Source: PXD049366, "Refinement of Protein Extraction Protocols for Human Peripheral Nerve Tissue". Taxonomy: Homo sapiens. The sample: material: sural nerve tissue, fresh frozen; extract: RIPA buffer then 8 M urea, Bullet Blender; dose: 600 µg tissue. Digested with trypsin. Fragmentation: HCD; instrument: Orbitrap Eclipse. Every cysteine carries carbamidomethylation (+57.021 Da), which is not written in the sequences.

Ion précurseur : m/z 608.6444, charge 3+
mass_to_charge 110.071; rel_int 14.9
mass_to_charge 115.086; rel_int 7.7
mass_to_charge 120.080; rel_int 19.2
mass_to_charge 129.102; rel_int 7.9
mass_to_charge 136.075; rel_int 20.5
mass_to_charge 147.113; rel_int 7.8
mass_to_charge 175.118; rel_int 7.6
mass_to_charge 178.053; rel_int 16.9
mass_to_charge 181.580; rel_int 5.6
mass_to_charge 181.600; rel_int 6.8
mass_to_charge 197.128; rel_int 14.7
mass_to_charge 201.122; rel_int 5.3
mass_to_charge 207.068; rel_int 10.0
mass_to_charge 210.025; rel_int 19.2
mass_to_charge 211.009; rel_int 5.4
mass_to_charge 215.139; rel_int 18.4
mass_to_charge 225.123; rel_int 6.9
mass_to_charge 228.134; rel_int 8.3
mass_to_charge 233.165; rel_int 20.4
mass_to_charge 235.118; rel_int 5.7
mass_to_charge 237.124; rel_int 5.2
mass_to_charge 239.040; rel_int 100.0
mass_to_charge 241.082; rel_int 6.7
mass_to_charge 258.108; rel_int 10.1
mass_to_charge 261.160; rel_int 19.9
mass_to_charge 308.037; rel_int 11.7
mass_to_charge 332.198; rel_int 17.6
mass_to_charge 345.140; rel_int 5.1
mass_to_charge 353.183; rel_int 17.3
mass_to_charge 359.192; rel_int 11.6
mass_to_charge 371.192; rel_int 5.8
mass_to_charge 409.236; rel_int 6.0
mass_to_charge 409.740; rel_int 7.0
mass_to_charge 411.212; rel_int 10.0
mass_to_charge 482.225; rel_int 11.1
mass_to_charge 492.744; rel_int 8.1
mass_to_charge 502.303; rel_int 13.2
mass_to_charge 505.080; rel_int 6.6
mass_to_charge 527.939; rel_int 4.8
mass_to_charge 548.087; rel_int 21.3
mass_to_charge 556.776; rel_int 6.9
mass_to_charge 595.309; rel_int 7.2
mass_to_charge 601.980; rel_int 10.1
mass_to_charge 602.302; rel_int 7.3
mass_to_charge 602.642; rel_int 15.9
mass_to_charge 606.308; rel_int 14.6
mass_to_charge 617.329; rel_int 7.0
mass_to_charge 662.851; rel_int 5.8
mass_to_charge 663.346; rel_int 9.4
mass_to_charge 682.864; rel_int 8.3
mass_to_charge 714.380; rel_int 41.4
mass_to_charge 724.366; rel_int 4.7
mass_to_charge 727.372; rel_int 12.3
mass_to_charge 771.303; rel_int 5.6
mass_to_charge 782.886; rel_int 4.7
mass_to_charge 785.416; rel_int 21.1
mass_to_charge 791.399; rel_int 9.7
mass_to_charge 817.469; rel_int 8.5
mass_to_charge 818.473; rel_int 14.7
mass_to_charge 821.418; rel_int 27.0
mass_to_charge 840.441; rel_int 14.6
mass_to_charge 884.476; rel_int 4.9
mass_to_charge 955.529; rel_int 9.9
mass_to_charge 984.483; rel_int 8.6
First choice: ELQELVQYPVEHPDK (very strong)
Mods: none; Elemental formula: C82H126N20O27; Monoisotopic mass: 1822.9101 Da; Protein match: Transitional endoplasmic reticulum ATPase (VCP, P55072); Protein positions: 488-502; Precursor neutral mass: 1822.911 Da
Annotation:
immonium H 110.071
y1-H2O 129.102
immonium Y 136.075
y1 147.113
a2 215.139
b2-H2O 225.123
b3-H2O 353.183
y3 359.192
b3 371.192
y7²⁺ 411.212
b4-H2O 482.225
y8²⁺ 492.744
y13³⁺ 527.939
y9²⁺ 556.776
b5-H2O 595.309
parent-H2O³⁺ 602.642
y10²⁺ 606.308
y11²⁺ 662.851
y11²⁺ iso1 663.346
y6 724.366
y12²⁺ 727.372
y13-NH3²⁺ 782.886
y13²⁺ 791.399
y7 821.418
b7 840.441
y8 984.483